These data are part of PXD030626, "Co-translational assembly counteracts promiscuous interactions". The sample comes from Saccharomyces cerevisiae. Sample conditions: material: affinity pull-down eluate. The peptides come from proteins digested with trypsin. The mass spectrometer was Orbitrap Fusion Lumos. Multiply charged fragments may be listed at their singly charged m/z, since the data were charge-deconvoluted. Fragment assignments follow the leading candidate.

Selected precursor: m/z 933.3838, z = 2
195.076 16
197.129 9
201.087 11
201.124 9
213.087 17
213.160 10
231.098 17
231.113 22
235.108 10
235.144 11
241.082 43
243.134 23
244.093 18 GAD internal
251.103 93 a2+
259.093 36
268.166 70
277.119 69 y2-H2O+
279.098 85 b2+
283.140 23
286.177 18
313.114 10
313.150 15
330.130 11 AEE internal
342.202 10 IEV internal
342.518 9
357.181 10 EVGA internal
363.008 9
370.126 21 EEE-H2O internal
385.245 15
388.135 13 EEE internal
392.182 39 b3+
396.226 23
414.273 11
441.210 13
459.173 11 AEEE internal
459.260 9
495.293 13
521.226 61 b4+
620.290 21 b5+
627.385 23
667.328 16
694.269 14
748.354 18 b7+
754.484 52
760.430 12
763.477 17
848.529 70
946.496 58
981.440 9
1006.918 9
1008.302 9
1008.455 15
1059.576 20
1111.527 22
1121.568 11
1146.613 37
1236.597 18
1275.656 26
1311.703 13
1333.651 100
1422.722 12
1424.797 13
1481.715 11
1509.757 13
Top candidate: DYIEVGADSYAEEEEF
Probability: 70%
Close rivals: none of these, probability 30%
Observed mass: 1864.753 Da